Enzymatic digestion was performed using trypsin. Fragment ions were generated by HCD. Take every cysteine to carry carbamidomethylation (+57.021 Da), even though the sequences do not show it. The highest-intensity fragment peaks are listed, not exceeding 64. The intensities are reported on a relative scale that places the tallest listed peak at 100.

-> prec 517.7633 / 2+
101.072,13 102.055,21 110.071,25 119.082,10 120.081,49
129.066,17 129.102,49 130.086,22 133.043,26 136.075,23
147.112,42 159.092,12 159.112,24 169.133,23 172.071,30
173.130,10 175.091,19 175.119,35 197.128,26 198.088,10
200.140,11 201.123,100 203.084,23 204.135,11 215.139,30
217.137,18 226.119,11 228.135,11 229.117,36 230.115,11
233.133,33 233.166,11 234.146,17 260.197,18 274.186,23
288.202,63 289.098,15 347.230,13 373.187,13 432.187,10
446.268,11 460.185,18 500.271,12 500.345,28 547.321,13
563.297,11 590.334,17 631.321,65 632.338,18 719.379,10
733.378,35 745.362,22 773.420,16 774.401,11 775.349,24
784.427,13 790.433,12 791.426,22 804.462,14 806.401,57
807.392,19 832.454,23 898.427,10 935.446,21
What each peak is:
102.055 imm E
129.102 y1-H2O
130.086 y1-NH3
147.112 y1
159.092 imm W
201.123 a2
229.117 b2
234.146 y2
347.230 y3
460.185 internal-SEGW
590.334 y5
719.379 y6
806.401 y7
935.446 y8
First choice: VESEGWISK
Reliability: almost certain
Formula: C46H71N11O16
Error: +3.9 ppm
Share of listed intensity explained: 30%
Bond coverage: 7 of 8
Neutral mass: 1033.512 Da